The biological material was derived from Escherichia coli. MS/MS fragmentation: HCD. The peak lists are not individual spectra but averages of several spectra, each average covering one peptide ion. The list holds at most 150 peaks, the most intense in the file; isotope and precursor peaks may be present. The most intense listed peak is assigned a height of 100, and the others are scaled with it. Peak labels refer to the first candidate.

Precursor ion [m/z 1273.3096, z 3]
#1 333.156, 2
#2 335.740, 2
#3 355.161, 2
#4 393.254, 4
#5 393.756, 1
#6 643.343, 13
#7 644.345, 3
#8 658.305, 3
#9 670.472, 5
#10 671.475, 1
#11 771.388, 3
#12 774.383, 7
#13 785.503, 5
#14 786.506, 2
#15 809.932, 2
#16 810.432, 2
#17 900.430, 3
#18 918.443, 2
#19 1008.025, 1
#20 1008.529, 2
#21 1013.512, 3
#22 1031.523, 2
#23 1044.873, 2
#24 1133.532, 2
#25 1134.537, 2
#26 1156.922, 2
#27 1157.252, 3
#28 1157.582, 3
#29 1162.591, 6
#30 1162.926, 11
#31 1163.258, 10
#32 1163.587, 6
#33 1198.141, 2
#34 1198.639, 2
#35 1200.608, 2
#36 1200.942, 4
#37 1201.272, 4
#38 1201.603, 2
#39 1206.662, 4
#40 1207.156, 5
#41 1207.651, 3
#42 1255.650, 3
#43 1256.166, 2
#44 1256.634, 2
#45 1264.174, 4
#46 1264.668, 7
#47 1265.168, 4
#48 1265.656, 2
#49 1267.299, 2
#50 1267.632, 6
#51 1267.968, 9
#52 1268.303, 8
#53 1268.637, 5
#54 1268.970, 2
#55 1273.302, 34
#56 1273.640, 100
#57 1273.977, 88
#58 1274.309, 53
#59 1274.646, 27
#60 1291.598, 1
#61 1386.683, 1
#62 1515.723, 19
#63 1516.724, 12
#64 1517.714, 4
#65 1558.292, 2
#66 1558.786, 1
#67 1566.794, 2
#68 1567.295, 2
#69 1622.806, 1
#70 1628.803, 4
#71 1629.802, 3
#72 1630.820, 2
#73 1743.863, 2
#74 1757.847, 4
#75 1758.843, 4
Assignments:
b3: 333.16
y5(2+): 335.74
int(PQE): 355.16
y6(2+): 393.25
y6(2+) 13C: 393.76
y5: 670.47
y5 13C: 671.48
y6: 785.50
y6 13C: 786.51
y13(2+): 809.93
y13(2+) 13C: 810.43
y17(2+): 1008.03
y17(2+) 13C: 1008.53
y30(3+): 1162.59
y30(3+) 13C: 1162.93
y30(3+) 13C2: 1163.26
y30(3+) 13C3: 1163.59
y20-NH3(2+): 1198.14
y20-NH3(2+) 13C: 1198.64
y31(3+): 1200.61
y31(3+) 13C: 1200.94
y31(3+) 13C2: 1201.27
y31(3+) 13C3: 1201.60
y20(2+): 1206.66
y20(2+) 13C: 1207.16
y20(2+) 13C2: 1207.65
y21-NH3(2+): 1255.65
y21-NH3(2+) 13C: 1256.17
y21(2+): 1264.17
y21(2+) 13C: 1264.67
y21(2+) 13C2: 1265.17
y21(2+) 13C3: 1265.66
p-H2O(3+): 1267.30
p-NH3(3+): 1267.63
p-NH3(3+) 13C: 1267.97
p-NH3(3+) 13C2: 1268.30
p-NH3(3+) 13C3: 1268.64
p(3+): 1273.30
p(3+) 13C: 1273.64
p(3+) 13C2: 1273.98
p(3+) 13C3: 1274.31
b12: 1291.60
Proposed sequence: FANPQEGSVVFDDQIRGPIEFSNQELDDLIIRR
Confidence in the match: weak, 60%
Also possible: anything else - weak, 40%